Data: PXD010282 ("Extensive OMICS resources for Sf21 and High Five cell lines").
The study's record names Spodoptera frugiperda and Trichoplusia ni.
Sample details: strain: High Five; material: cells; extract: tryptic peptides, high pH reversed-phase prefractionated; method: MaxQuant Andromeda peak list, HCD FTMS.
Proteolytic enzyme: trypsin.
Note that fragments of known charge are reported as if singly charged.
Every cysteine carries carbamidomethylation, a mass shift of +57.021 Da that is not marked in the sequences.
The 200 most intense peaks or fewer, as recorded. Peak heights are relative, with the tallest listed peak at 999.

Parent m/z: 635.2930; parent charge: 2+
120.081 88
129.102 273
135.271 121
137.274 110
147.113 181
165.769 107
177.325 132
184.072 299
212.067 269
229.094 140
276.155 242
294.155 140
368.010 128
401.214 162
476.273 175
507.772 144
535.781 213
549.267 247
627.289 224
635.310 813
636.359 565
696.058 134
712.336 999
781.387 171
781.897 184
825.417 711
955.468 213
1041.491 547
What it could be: {"NNSEIYCIEK": "99%"}
Formula: C53H84N14O20S
Precursor error: +0.6 ppm
Share of listed intensity explained: 47%
Bond coverage: 6 of 9
From protein: WD repeat-containing protein 75 (LOC113498556, A0A7E5W192)
Protein's organism: Trichoplusia ni
Order not shown by the fragments: S3-E4, C7-I8
Fragment matches: 712.336 y5; 825.417 y6; 1041.491 y8; 129.102 y1-H2O; 212.067 b2-NH3; 549.267 y4; 276.155 y2; 147.113 y1; 229.094 b2